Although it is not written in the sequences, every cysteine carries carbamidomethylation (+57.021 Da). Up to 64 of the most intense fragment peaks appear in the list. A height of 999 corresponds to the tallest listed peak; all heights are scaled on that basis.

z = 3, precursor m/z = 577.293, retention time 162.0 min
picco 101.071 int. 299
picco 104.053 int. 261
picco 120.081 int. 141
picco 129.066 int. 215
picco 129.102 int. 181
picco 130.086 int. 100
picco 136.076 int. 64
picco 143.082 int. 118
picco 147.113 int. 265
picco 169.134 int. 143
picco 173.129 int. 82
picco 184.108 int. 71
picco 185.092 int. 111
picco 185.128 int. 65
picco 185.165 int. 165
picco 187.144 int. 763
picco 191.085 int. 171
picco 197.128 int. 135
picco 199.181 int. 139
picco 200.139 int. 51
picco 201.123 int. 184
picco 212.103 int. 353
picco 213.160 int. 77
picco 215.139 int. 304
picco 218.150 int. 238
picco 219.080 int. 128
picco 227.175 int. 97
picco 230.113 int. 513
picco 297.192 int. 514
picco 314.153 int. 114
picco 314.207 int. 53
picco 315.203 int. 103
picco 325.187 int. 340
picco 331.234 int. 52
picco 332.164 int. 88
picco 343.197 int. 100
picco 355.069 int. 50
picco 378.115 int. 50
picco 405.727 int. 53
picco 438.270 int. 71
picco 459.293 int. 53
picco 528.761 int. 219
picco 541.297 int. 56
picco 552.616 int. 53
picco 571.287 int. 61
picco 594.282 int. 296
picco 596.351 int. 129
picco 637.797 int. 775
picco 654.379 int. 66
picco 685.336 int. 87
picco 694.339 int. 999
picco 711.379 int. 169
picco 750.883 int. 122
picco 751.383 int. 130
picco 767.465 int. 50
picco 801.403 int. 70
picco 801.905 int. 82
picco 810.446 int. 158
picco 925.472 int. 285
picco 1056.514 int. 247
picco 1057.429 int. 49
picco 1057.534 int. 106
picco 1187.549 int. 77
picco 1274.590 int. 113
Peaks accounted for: 147.11: y1 | 218.15: y2 | 331.23: y3 | 459.29: y4 | 596.35: y5 | 711.38: y6 | 810.45: y7 | 405.73: y7^2+ | 925.47: y8 | 1056.51: y9 | 528.76: y9^2+ | 1187.55: y10 | 594.28: y10^2+ | 1274.59: y11 | 637.80: y11^2+ | 694.34: y12^2+ | 750.88: y13^2+ | 801.40: y14^2+ | 129.07: b2 | 230.11: b3 | 343.20: b4 | 129.10: y1-H2O | 130.09: y1-NH3 | 200.14: y2-H2O | 201.12: y2-NH3 | 314.21: y3-NH3 | 685.34: y12-H2O^2+ | 212.10: b3-H2O | 325.19: b4-H2O | 438.27: b5-H2O | 101.07: a2 | 315.20: a4 | 571.29: precursor-H2O^3+ | 185.13: internal-IA | 187.14: internal-TI-CO | 191.09: internal-SM-CO | 197.13: internal-TI-H2O | 199.18: internal-IL-CO | 215.14: internal-TI | 219.08: internal-SM | 227.18: internal-IL | 314.15: internal-LSM-H2O | 332.16: internal-LSM | 378.12: internal-MMD | 104.05: M immonium | 751.38: y13^2+ isotope | 801.91: y14^2+ isotope
Ranking:
#1 GATILSMMDVDHQIAK 99%
Explained intensity: 83%
Bond coverage: 14 of 15

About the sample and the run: In terms of species, the sample is from Homo sapiens. Recorded for this sample: material: cells; strain: 143B.TK- and its rho0 derivative (mixed); method: SILAC labelling, Q Exactive; silac mix: rho0 cells versus parental 143B.TK- cells. Fragment ions were generated by HCD.